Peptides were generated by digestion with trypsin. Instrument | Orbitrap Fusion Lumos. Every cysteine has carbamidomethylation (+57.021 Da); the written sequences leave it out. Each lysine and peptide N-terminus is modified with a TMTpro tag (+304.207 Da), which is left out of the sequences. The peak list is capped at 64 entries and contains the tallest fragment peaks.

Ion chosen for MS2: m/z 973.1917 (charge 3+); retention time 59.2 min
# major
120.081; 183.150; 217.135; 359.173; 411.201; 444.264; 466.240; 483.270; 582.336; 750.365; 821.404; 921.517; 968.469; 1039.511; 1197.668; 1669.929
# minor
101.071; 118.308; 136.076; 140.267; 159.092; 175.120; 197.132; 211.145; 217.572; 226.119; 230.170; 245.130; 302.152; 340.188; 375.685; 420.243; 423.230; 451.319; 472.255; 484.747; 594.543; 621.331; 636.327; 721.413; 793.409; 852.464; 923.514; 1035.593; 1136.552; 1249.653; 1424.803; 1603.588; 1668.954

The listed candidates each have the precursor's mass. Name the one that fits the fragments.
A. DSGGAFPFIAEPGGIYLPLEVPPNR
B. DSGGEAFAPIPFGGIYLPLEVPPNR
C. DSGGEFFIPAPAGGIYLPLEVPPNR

Option B. The b and y ions that match come to 8 for A, 13 for B and 9 for C.

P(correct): 99%
What each peak is:
immonium F: 120.081
immonium Y: 136.076
y1: 175.120
internal PI-CO: 183.150
internal PI: 211.145
internal PF-CO: 217.135
internal PF: 245.130
internal PFG: 302.152
internal PLE: 340.188
internal PFGG: 359.173
b1: 420.243
y4-NH3: 466.240
internal PFGGI: 472.255
y4: 483.270
y5: 582.336
b5: 750.365
a6: 793.409
b6: 821.404
y8: 921.517
b7: 968.469
b8: 1039.511
b9: 1136.552
y10: 1197.668
b10: 1249.653
y13: 1424.803